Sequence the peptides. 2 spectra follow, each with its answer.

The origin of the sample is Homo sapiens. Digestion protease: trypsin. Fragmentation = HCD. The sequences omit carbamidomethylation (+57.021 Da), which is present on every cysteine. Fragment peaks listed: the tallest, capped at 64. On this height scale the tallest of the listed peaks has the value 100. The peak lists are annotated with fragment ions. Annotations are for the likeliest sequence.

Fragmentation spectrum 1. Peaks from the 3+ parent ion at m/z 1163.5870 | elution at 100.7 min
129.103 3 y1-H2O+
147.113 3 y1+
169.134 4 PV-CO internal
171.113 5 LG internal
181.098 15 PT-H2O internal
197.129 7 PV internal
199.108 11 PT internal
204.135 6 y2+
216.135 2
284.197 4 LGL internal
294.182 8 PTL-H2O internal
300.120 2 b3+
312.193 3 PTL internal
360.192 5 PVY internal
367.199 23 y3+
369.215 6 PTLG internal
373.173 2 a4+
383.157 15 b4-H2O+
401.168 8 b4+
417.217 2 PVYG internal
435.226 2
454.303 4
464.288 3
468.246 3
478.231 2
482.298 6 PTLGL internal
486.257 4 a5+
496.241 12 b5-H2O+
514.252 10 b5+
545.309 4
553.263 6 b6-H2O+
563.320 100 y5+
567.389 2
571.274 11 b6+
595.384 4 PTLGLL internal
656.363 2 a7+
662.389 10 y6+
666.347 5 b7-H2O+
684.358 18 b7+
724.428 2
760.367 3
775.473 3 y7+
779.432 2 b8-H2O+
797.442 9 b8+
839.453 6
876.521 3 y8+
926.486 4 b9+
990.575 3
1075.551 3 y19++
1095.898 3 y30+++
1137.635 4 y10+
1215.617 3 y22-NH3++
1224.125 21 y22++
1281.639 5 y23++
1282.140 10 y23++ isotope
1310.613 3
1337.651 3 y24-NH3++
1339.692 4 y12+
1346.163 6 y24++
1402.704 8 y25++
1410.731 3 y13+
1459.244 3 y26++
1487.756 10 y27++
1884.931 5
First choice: SDPTLGLLEDPAERPVNSWASDFNTLVPVYGK isolated at M+1
Certainty: strong
Other possibilities: none found
Calculated monoisotopic mass: 3486.7307 Da

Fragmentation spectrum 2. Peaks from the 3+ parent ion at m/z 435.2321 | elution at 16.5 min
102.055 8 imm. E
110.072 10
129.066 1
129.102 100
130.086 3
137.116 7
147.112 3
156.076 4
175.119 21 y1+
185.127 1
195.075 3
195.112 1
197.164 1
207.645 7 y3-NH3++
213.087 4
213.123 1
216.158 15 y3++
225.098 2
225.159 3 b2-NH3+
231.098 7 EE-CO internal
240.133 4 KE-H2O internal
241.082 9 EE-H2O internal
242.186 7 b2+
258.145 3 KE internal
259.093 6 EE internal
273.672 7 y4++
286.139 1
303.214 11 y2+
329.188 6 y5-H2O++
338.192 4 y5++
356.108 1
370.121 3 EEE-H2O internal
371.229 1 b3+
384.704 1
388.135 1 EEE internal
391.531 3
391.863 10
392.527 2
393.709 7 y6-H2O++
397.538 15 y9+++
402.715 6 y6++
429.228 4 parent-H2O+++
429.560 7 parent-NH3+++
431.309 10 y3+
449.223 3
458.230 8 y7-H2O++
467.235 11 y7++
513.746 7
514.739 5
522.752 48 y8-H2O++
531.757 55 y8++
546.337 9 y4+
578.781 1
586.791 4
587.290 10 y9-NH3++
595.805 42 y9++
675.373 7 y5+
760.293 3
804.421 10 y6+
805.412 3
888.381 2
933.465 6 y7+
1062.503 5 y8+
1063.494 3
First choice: LKEEEEDKKR
Certainty: very strong
Other possibilities: none found
Calculated monoisotopic mass: 1302.6779 Da